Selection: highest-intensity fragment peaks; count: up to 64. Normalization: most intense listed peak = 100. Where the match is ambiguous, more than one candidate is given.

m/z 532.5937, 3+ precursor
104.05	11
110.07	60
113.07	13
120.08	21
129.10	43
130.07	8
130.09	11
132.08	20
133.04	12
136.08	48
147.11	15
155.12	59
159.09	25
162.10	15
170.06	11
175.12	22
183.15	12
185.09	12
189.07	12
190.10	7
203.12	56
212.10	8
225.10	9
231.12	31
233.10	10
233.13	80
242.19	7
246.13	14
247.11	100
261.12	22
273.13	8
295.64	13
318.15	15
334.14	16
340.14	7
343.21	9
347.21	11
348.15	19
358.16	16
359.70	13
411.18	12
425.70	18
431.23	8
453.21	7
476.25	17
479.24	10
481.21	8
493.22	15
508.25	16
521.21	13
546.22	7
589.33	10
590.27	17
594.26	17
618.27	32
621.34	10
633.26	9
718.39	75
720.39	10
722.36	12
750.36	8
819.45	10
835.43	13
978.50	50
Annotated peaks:
175.12 y_1 +R
508.25 y_4 +TMT
621.34 y_5 +L
718.39 y_6 +P
359.70 y_6^2+
978.50 y_8 +PY
261.12 b_2 +PY
318.15 b_3 +G
481.21 b_4 +Y
618.27 b_5 +H
233.13 a_2
453.21 a_4
590.27 a_5
334.14 internal TMT
521.21 internal YGYH
104.05 Imm-M
110.07 Imm-H
136.08 Imm-Y
Assignment: PYGYHPYPLTMTR
Probability: 99%
Mods: none
Precursor error: -0.6 ppm
Matched intensity: 40%
From protein: Alpha-2-macroglobulin (LOC106612537, A0ABM3FAY5)
Residues: 712-724
Order not fixed by the main ion series: P1-Y2, P6-Y7, T10-T12

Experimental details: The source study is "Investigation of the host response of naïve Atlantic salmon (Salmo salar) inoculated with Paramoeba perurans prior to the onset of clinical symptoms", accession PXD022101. Sample origin: Salmo salar. Recorded for this sample: material: blood serum. For digestion, trypsin was used. Fragmentation was carried out by HCD, with Q Exactive as the instrument.